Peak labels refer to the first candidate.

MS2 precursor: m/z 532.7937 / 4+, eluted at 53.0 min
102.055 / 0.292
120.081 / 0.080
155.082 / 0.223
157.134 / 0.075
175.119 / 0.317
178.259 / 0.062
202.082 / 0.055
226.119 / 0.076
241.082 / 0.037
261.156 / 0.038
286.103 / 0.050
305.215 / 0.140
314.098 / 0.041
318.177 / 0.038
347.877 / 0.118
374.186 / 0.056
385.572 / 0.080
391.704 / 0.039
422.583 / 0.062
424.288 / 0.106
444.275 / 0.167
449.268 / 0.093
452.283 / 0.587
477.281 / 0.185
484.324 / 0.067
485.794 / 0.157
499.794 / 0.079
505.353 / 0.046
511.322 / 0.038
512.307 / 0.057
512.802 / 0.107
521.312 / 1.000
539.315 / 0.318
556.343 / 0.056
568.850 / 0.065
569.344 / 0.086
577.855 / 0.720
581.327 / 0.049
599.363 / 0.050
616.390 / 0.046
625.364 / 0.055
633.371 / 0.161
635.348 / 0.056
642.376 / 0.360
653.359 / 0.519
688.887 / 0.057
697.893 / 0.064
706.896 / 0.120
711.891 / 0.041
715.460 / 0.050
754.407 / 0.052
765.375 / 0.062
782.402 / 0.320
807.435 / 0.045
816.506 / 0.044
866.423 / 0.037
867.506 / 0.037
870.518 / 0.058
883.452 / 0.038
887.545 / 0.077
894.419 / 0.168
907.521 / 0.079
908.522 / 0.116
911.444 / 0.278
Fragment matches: 175.119 -> y1 +R | 616.390 -> y5 | 715.460 -> y6 +V | 816.506 -> y7 +T | 887.545 -> y8 +A | 444.275 -> y8²⁺ | 599.363 -> y5-NH3 | 870.518 -> y8-NH3 | 102.055 -> immonium E | 305.215 -> whole tag
Possible sequences: {"[TMTpro]-YSPEEIAM[Oxidation]ATVTALRR": "90%"}
Modified residues: a TMTpro tag on the N-terminus and oxidation on M8
From protein: Fructose-bisphosphate aldolase C (Aldoc, P05063)
Position in protein: 244-259
Residues the ladder does not order: Y1-M8, T12-R15

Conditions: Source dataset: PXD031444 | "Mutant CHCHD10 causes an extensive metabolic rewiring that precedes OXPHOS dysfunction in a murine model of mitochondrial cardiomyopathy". Organism of origin: Mus musculus. Sample conditions: material: heart. The protease used was trypsin. Peptides were fragmented with HCD and the spectra were recorded on Orbitrap Fusion Lumos.